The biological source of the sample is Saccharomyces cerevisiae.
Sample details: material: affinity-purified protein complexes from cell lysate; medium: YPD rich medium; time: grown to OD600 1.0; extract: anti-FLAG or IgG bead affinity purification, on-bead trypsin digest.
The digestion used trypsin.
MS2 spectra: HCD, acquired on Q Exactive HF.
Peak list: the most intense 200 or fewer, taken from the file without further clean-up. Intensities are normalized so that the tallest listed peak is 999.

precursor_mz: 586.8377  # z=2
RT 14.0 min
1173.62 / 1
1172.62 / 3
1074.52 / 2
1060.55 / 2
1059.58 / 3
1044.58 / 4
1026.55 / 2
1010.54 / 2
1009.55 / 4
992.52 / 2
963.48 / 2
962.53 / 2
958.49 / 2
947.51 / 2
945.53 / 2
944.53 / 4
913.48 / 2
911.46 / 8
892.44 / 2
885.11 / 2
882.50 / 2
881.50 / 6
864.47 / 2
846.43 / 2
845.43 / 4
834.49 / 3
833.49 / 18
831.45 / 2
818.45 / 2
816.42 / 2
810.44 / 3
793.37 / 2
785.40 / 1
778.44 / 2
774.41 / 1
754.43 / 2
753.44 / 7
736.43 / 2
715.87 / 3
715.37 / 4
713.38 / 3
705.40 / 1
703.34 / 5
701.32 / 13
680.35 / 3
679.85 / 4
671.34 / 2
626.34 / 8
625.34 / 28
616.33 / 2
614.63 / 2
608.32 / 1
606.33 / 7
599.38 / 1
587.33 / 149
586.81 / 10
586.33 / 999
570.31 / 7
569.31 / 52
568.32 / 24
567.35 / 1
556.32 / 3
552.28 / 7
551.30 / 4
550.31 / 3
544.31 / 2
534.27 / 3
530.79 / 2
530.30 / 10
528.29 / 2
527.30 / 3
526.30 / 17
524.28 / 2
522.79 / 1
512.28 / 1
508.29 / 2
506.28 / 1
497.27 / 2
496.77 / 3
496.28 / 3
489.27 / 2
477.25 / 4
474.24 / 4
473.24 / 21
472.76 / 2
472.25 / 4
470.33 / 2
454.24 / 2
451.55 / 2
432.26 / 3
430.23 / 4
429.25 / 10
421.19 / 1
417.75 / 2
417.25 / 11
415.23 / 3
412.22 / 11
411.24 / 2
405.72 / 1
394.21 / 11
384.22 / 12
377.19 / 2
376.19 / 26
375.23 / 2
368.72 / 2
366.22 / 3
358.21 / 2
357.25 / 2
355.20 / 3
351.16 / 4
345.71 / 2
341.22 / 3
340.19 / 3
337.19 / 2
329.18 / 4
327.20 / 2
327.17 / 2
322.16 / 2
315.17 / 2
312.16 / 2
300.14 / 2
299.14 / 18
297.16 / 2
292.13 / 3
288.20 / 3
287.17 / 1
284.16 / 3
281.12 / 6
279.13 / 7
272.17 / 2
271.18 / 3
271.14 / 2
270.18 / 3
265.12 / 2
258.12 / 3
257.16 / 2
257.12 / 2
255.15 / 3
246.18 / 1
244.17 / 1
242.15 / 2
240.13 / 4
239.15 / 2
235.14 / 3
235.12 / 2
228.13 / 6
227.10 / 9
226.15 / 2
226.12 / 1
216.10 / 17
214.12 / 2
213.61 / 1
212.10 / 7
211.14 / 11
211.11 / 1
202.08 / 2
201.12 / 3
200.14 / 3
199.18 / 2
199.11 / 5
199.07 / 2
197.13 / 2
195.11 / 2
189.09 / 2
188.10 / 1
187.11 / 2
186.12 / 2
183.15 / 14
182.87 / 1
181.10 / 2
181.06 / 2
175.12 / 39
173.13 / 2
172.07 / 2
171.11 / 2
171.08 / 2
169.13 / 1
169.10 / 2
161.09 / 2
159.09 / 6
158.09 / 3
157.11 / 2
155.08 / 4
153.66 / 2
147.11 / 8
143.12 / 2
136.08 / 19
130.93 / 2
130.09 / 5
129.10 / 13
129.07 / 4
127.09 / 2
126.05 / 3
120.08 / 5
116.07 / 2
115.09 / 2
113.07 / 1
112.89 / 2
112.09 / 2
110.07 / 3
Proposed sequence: IPEPHELPLK [very strong]
Formula: C55H89N13O15
Intensity explained: 6%
Bonds covered: 9 of 9
Protein: Eukaryotic translation initiation factor 4E (CDC33, P07260)
Organism: Saccharomyces cerevisiae
Termini: one end was not made by the enzyme
Peak annotations:
y(1) 147.11
y(3) 357.25
y(4) 470.33
y(5) 599.38
y(6) 736.43
y(6) 2+ 368.72
y(7) 833.49
y(7) 2+ 417.25
y(8) 962.53
y(9) 1059.58
y(9) 2+ 530.30
b(2) 211.14
b(3) 340.19
b(6) 703.34
b(7) 816.42
b(8) 913.48
y(1)-H2O 129.10
y(1)-NH3 130.09
y(8)-H2O 2+ 472.76
a(2) 183.15
immonium H 110.07
y(7) 2+ isotope 417.75
y(7) isotope 834.49